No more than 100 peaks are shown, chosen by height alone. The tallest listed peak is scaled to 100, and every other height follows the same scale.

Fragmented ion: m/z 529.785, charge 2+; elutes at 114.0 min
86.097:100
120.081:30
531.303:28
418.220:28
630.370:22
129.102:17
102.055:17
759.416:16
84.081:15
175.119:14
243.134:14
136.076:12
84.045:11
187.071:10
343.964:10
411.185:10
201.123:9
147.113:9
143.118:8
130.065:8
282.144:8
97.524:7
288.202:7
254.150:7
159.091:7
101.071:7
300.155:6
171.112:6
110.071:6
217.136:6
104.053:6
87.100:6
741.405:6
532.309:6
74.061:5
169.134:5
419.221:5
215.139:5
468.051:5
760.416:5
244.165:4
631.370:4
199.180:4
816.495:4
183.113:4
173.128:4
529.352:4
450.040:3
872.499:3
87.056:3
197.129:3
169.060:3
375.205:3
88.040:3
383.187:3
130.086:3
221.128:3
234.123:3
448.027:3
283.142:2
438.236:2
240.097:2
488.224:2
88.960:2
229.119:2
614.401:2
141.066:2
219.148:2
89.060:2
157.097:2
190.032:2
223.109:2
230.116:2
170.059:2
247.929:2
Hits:
* EGLEVLGWR - 0.99
PTMs: none
Formula: C48H75N13O14
Calculated mass: 1057.5556 Da
Stretches of unproven order: E1-G2, V5-L6, G7-W8
Peak assignments: immonium L/I 86.10, y3 418.22, y5 630.37, a1 102.06, y6 759.42, y1 175.12, int(LE) 243.13, immonium E-H2O 84.05, b2 187.07, b4-H2O 411.19, int(EV-CO) 201.12, int(GL-CO) 143.12, b3-H2O 282.14, immonium W 159.09, b3 300.16, int(GL) 171.11, immonium L/I M+1 87.10, y6-H2O 741.41, y3 M+1 419.22, int(LE-CO) 215.14, y6 M+1 760.42, y5 M+1 631.37, y7 872.50, b2-H2O 169.06, int(EV) 229.12

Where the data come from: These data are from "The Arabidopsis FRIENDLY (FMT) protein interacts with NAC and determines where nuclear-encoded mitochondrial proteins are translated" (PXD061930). The biological material was derived from Arabidopsis thaliana. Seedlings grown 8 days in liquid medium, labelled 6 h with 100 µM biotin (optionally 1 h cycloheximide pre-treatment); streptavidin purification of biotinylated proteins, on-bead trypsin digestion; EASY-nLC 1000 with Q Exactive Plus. Sample details: material: seedlings; time: 8 days growth, 6 h biotin labelling; medium: liquid medium; extract: streptavidin-purified biotinylated proteins, on-bead trypsin digest. The protein sample was treated with trypsin for digestion. The spectra were recorded on Q Exactive Plus.